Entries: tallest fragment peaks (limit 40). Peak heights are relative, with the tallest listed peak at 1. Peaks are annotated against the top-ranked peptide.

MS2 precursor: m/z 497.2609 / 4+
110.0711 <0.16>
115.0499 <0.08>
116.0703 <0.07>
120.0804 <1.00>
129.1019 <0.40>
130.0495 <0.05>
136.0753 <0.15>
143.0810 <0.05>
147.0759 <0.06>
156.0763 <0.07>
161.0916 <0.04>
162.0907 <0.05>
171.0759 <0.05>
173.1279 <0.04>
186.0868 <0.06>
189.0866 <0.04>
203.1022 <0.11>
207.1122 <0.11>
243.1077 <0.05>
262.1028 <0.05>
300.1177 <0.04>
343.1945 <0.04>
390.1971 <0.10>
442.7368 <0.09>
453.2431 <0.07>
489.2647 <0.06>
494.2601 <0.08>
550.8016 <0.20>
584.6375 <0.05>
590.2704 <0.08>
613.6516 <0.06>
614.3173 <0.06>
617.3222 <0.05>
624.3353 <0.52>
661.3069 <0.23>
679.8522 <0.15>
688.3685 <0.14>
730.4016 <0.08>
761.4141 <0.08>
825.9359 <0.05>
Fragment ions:
y(1) +Q: 147.0759
y(2) +D: 262.1028
y(3) +K: 390.1971
y(4) +V: 489.2647
y(5) +Q: 617.3222
y(6) +L: 730.4016
y(12)++: 761.4141
y(13)++ +E: 825.9359
y(14)+++ +T: 584.6375
y(15)+++ +S: 613.6516
y(1)-NH3: 130.0495
a(2): 207.1122
int(TLQ): 343.1945
immonium F: 120.0804
Peptide matches: {"FSTEFQRMKTLQVKDQ": "secure"}
Chemical formula: C87H140N24O27S
Calculated mass: 1985.0040 Da
Error: +5.3 ppm
Bonds covered: 10 of 15
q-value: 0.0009
From protein: Macrophage-expressed gene 1 protein (MPEG1, Q2M385)
Position in protein: 129-144
Order not shown by the fragments: F5-T10

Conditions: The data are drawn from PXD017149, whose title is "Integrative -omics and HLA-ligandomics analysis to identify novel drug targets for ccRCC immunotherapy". Species sampled: Homo sapiens. Sample details: material: tumor tissue; clinical group: clear cell renal cell carcinoma; extract: HLA class II peptides (Tü39 and L243 immunoprecipitation). The spectra come from peptides that were not subjected to protease digestion. Acquired on LTQ Orbitrap with HCD.